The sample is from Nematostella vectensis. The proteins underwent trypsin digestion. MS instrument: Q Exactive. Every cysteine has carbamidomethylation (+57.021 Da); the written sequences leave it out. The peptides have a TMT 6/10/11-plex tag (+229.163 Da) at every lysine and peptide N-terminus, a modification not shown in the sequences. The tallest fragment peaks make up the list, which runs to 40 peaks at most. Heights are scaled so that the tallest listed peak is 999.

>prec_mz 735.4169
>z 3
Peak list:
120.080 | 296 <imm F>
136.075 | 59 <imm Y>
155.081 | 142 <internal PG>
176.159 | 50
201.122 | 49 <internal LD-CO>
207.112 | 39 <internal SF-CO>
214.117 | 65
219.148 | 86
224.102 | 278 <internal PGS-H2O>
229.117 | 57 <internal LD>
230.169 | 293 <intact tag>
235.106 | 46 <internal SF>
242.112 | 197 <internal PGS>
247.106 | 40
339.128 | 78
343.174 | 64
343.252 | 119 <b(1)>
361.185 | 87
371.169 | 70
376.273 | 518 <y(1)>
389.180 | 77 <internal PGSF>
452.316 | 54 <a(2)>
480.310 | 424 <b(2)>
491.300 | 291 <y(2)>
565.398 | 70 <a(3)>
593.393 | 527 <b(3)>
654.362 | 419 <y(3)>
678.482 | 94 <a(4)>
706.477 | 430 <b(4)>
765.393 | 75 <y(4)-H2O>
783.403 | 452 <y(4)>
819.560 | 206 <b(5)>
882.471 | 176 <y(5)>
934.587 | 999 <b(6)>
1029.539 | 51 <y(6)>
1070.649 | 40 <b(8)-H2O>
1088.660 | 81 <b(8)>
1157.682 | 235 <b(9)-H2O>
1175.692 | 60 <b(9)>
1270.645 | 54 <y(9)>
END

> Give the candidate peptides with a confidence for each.
LHLLLDPGSFVEYDK
Confidence: 99%